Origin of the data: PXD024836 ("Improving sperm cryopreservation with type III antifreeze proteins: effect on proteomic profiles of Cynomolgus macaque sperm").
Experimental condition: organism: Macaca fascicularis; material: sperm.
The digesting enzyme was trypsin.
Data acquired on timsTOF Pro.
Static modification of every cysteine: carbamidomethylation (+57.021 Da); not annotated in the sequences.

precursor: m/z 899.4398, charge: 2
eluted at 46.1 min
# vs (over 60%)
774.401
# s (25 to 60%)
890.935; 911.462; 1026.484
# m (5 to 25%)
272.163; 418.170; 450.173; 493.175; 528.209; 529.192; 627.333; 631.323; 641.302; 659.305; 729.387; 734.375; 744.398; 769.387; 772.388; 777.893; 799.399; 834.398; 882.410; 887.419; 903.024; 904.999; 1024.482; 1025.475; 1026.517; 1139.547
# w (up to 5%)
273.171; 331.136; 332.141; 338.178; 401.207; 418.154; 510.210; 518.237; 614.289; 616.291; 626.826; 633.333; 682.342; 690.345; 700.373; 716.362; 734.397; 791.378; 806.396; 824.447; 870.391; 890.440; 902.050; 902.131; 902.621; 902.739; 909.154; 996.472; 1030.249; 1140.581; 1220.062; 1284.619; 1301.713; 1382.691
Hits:
  WGSSQLIDHPYLEPR, probability 99%
Mods: none | Chemical formula: C82H120N22O24 | Precursor mass error: -10.9 ppm | Backbone bonds with an ion: 12 of 14 | Precursor neutral mass: 1796.865 Da | Peptide ends: one end was not made by the enzyme
Peak identities: y2 = 272.163, b3 = 331.136, y3 = 401.207, b4 = 418.170, b5-H2O = 528.209, b5-NH3 = 529.192, y10++ = 626.826, b6-H2O = 641.302, b6 = 659.305, y11-NH3++ = 682.342, b12-H2O++ = 690.345, y12++ = 734.375, a7 = 744.398, y13-NH3++ = 769.387, b7 = 772.388, y6 = 774.401, y13++ = 777.893, y14++ = 806.396, b8-NH3 = 870.391, b8 = 887.419, precursor-H2O++ = 890.440, precursor-NH3++ = 890.935, y7 = 911.462, a9 = 996.472, b9 = 1024.482, y8 = 1026.484, y9 = 1139.547, b11 = 1284.619